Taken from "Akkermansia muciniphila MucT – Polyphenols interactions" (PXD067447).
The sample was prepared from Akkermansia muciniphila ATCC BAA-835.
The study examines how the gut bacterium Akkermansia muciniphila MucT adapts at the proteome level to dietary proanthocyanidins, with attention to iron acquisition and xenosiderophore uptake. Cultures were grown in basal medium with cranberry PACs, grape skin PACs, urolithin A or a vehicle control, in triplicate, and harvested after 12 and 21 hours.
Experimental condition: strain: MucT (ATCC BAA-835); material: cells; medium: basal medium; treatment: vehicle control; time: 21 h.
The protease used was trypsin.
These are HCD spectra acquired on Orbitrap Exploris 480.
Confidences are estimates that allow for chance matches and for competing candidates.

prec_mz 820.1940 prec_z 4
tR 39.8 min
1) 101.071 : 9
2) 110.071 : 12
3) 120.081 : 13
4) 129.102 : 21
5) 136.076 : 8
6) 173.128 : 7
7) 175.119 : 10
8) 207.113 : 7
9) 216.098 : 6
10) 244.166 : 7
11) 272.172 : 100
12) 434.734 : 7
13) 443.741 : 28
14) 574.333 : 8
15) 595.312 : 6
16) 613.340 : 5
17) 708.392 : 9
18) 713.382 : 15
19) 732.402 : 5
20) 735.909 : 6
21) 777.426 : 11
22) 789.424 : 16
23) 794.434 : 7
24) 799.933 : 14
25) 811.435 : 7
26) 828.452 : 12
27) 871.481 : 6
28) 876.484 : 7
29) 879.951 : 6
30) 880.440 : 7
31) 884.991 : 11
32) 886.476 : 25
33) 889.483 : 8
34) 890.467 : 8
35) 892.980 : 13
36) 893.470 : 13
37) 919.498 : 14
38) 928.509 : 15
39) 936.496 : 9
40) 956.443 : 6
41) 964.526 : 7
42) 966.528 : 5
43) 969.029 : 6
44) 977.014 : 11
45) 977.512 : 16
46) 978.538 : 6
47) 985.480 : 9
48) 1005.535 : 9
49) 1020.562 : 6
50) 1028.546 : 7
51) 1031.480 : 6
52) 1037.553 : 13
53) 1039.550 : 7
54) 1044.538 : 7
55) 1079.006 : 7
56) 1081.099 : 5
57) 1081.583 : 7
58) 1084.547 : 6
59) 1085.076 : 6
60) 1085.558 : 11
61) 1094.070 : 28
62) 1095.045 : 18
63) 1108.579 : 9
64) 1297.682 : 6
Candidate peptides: {"ISAKKMRDVAQEIQGLSVSQATDILSYTPK": 0.90}
Modifications: none
Calculated monoisotopic mass: 3276.7388 Da
Mass error: +2.5 ppm
Explained intensity: 26%
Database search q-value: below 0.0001
Protein: Large ribosomal subunit protein uL22 (rplV, B2UMT4)
Protein positions: 12-41
Taxon: Akkermansia muciniphila
Residues whose order the peaks leave open: I1-I13, V18-Q20, D23-I24, S26-T28
Interpreted peaks:
immonium Q: 101.071
y1-H2O: 129.102
immonium Y: 136.076
a2: 173.128
y2: 244.166
y5: 595.312
y6: 708.392
b13²⁺: 735.909
b14²⁺: 799.933
b15²⁺: 828.452
b16-NH3²⁺: 876.484
b16²⁺: 884.991
b17-H2O²⁺: 919.498
b17²⁺: 928.509
y8: 936.496
b18-H2O²⁺: 969.029
y9: 1037.553
b29³⁺: 1044.538
y10: 1108.579